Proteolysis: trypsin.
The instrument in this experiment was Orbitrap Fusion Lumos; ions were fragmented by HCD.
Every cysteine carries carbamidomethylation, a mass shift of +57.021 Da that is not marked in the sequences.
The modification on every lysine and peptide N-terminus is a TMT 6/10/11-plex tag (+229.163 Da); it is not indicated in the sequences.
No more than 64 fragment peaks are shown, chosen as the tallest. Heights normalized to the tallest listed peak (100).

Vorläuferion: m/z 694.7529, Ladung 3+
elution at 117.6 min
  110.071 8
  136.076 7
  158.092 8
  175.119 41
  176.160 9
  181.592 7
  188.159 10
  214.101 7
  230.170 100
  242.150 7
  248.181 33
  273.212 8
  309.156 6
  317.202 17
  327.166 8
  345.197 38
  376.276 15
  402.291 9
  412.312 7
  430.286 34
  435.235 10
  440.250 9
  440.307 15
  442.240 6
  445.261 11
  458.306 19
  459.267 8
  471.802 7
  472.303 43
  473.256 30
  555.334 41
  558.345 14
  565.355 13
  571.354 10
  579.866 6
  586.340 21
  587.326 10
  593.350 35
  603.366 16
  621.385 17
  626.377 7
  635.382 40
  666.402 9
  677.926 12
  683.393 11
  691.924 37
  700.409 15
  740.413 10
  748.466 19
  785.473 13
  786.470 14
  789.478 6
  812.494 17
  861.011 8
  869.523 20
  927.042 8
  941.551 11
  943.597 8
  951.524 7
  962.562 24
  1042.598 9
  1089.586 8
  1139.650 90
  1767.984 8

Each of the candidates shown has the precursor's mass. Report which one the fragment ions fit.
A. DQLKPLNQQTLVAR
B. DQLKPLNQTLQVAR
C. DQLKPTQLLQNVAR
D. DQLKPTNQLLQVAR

Option C.

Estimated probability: 0.99
Matched peaks: 175.119 is y1; 459.267 is y4; 587.326 is y5; 700.409 is y6; 941.551 is y8; 1042.598 is y9; 1139.650 is y10; 345.197 is b1; 473.256 is b2; 586.340 is b3; 943.597 is b4; 472.303 is b4(2+); 571.354 is b6(2+); 635.382 is b7(2+); 691.924 is b8(2+); 748.466 is b9(2+); 812.494 is b10(2+); 869.523 is b11(2+); 158.092 is y1-17; 442.240 is y4-17; 626.377 is b7-18(2+); 861.011 is b11-17(2+); 317.202 is a1; 445.261 is a2; 558.345 is a3; 242.150 is internal QL; 309.156 is internal PTQ-18; 327.166 is internal PTQ; 440.250 is internal PTQL; 230.170 is whole tag